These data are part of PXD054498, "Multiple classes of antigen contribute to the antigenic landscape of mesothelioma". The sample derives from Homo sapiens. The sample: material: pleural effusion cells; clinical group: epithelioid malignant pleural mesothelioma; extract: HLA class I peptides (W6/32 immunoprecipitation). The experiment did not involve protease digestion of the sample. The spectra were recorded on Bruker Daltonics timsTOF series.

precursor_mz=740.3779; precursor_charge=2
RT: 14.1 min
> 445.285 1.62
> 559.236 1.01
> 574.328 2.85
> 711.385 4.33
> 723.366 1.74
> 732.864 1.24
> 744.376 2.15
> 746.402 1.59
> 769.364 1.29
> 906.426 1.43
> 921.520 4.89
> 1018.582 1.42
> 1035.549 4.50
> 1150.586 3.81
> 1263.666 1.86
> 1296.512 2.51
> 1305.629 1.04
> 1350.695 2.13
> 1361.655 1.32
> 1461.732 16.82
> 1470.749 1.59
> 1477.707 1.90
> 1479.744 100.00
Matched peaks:
1479.744,precursor
921.520,y8
1035.549,y9
711.385,y6
1150.586,y10
574.328,y5
1350.695,y12
1263.666,y11
445.285,y4
906.426,b8
769.364,b7
1305.629,b12
559.236,b5
Matches:
1) ESIDNPLHEAAKR	firm
Mods: none
Mass error: -4.4 ppm
Neutral mass: 1478.741 Da